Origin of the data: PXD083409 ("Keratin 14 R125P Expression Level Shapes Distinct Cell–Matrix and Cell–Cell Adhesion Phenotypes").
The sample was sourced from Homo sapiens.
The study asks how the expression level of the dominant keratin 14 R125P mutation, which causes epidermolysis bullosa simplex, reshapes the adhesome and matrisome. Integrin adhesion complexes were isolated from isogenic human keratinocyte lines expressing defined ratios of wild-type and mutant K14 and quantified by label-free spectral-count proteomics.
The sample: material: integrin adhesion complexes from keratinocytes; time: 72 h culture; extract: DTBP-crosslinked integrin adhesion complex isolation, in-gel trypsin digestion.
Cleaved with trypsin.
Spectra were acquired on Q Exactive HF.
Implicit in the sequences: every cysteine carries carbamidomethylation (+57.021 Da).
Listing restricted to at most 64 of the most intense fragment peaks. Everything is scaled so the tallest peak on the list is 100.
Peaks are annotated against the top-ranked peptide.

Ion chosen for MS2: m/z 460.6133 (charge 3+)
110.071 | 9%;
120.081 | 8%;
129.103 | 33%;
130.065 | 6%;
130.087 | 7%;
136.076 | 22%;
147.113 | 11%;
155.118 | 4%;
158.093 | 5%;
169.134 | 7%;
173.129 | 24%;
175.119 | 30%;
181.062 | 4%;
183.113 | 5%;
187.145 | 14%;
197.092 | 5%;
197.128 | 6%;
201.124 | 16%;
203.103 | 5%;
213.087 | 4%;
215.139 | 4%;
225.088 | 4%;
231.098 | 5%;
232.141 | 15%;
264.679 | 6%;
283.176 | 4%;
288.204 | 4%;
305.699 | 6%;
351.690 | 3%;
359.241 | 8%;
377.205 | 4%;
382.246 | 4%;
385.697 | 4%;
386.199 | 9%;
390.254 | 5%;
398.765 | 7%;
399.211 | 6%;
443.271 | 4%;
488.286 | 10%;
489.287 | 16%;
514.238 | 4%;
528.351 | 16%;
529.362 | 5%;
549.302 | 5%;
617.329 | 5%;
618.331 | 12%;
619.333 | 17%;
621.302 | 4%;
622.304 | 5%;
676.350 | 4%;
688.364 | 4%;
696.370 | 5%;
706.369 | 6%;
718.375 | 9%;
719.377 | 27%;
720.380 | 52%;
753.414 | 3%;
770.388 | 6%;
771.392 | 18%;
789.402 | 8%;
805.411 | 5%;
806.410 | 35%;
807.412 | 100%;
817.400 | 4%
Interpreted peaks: y1 +K 147.113, y5 528.351, y5^2 264.679, b2 +VP 197.128, y1-H2O 129.103, y1-NH3 130.087, a2 169.134
Top hit: VPVKDVVDPGKVK, probability 0.90
Theoretical neutral mass: 1378.8184 Da
Mass error: -0.2 ppm
Bonds covered: 3 of 12
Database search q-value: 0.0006
Source protein: Filamin-C (FLNC, Q14315)
Protein positions: 1435-1447
Neutral mass: 1378.818 Da
Order taken from the database: V1-P2, V3-D8, P9-V12